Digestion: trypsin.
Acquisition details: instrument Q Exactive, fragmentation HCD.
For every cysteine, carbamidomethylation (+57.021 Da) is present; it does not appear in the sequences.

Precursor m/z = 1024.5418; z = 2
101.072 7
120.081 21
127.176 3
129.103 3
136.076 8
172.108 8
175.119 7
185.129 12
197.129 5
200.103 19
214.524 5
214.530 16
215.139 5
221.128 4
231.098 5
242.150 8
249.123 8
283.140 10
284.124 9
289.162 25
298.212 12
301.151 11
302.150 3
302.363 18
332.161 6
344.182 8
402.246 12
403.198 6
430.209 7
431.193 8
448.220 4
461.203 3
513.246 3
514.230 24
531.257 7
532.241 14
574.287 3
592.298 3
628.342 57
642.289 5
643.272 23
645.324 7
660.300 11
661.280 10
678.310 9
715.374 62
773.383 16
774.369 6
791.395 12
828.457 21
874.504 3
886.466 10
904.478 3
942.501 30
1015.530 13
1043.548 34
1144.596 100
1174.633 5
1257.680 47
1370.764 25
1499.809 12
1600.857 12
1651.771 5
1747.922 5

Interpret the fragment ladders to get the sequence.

The uncharged mass of the precursor at m/z 1024.5418 (2+) is 2047.069 Da.

y series, reading in from the C-terminus, initial value water plus a proton (19.018):
y1 175.119: +156.101 = R
y ion 289.162: +114.043 = possibly N, or G + G
y ion 402.246: +113.084 = L/I
y ion 628.342: +226.096 = a gap that could be E + P
y ion 715.374: +87.032 = S
y ion 828.457: +113.083 = L/I
y ion 942.501: +114.044 = N
y ion 1043.548: +101.047 = T
y ion 1144.596: +101.048 = T
y ion 1257.680: +113.084 = L/I
y ion 1370.764: +113.084 = L/I
y ion 1499.809: +129.045 = E
y ion 1600.857: +101.048 = T
y ion 1747.922: +147.065 = F
End of the y ladder to MH+: 300.15 = a gap, not read here

In the b series, reading runs from the N-terminus and begins at a proton (1.007):
b2 200.103: +199.096 = a gap that could be A + Q
b3 301.151: +101.048 = T
b4 448.220: +147.069 = F
b6 678.310: +230.090 = a gap that could be E + T, or M + V
b7 791.395: +113.085 = L/I
b8 904.478: +113.083 = L/I

So far the sequence reads (199.096 Da)TFTELLTTNLS(226.096 Da)L(114.043 Da)R, with masses in place of the unread parts. Mass does not tell L from I, so L stands for either.

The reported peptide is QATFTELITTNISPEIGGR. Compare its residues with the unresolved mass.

The gap of 199.096 is QA, calculated 199.096.
The gap of 226.096 is PE, calculated 226.095.
The gap of 114.043 is GG, calculated 114.043.
Calculated mass 2047.059 Da; observed 2047.069 Da.

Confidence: 0.99
Ions assigned: 1144.596 y11 | 715.374 y7 | 628.342 y6 | 1257.680 y12 | 1043.548 y10 | 942.501 y9 | 1370.764 y13 | 289.162 y3 | 120.081 F immonium | 828.457 y8 | 200.103 b2 | 773.383 b7-H2O | 532.241 b5-NH3 | 1015.530 p-H2O 2+ | 1600.857 y15 | 402.246 y4 | 791.395 b7 | 1499.809 y14 | 660.300 b6-H2O | 301.151 b3 | 283.140 b3-H2O | 886.466 b8-H2O | 661.280 b6-NH3 | 678.310 b6 | 284.124 b3-NH3 | 172.108 a2 | 431.193 b4-NH3 | 344.182 int. TEL | 249.123 int. TF | 430.209 b4-H2O | 101.072 a1 | 175.119 y1 | 531.257 b5-H2O | 774.369 b7-NH3 | 1747.922 y16 | 215.139 int. IT | 197.129 int. IT-H2O | 231.098 int. TE | 221.128 int. TF-CO | 448.220 b4 | 904.478 b8